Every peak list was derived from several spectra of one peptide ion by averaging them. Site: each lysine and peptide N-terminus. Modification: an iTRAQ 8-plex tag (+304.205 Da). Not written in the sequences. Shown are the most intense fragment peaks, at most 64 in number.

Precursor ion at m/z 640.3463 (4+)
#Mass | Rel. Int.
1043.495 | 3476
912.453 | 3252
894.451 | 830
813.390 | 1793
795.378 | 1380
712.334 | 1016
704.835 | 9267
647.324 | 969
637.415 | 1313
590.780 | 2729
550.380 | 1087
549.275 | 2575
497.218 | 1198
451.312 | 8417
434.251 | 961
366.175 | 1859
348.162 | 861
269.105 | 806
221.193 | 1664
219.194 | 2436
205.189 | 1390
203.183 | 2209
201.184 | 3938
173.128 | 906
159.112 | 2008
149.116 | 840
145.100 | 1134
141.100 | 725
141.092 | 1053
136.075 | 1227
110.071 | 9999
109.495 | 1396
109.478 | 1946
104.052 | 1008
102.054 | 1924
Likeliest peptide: EDYTVMHLDLASLESVK
Conf.: very high
Calculated mass: 2557.3559 Da
Share of listed intensity explained: 72%
Protein match: Protochlorophyllide reductase C, chloroplastic (PORC, O48741)
Location: 139-155
Taxon: Arabidopsis thaliana
Residues whose order the peaks leave open: L10-E14
Peak annotations:
  102.054 E immonium
  104.052 M immonium
  110.071 H immonium
  136.075 Y immonium
  269.105 internal MH
  366.175 internal HLD
  434.251 b1
  451.312 y1
  497.218 internal MHLD
  549.275 b2
  550.380 y2
  590.780 b7(2+)
  637.415 y3
  647.324 b8(2+)
  704.835 b9(2+)
  712.334 b3
  795.378 b4-18
  813.390 b4
  894.451 b5-18
  912.453 b5
  1043.495 b6

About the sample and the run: Origin (species): Arabidopsis thaliana. Fragmentation | HCD.